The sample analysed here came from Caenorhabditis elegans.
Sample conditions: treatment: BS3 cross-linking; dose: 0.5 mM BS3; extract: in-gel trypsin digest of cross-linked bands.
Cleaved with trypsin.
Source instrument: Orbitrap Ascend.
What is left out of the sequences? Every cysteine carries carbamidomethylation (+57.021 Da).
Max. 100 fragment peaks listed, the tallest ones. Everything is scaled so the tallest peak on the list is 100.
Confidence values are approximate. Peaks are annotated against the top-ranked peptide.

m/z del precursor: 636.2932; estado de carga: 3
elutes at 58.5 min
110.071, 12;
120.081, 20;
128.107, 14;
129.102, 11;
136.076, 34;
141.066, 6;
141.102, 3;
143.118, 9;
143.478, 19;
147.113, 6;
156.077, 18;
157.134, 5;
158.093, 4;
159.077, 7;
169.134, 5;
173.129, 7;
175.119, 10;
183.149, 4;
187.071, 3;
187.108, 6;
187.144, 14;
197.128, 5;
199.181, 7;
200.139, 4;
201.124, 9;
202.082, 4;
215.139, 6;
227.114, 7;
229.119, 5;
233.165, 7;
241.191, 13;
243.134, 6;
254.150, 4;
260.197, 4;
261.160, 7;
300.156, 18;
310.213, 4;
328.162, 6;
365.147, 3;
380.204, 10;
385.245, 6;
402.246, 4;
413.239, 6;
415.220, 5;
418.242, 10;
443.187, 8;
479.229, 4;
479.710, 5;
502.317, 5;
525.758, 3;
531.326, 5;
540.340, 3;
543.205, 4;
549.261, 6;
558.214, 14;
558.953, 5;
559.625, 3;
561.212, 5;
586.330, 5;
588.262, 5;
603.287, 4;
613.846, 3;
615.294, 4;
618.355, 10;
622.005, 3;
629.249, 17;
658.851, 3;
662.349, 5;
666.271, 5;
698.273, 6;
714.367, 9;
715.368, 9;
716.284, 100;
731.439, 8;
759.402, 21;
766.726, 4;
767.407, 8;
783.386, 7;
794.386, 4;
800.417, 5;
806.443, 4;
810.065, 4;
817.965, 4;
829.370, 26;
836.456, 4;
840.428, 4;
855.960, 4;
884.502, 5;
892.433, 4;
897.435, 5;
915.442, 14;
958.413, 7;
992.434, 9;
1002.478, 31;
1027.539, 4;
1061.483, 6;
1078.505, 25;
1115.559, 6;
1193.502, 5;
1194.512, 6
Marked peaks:
ion	m/z
y1 +H	156.077
y2 +A	227.114
y3 +T	328.162
y4 +D	443.187
y5 +D	558.214
y6 +A	629.249
y7 +S	716.284
y8 +I	829.370
y9 +Y	992.434
y11 +SN	1193.502
b2 +AD	187.071
b3 +L	300.156
b4 +L	413.239
b6 +SD	615.294
b7 +V	714.367
b9 +SN	915.442
b10 +Y	1078.505
y7-18	698.273
b8-18	783.386
b9-18	897.435
b10-17	1061.483
a2	159.077
a4	385.245
LS-28 internal	173.129
VS internal	187.108
LS internal	201.124
SN internal	202.082
DL internal	229.119
SNY internal	365.147
LSDV internal	415.220
Imm-H	110.071
Imm-Y	136.076
y11 isotope	1194.512
Likeliest peptide: ADLLSDVSNYISADDTAH
Confidence: confident
Molecular formula: C80H123N21O33; Share of listed intensity explained: 48%; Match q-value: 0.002; Protein: Condensin complex subunit dpy-26 (dpy-26, G5EGE9); Residues: 235-252; Organism: Caenorhabditis elegans; Specificity: one end was not made by the enzyme; Residues whose order the peaks leave open: A1-D2, S5-D6, S8-N9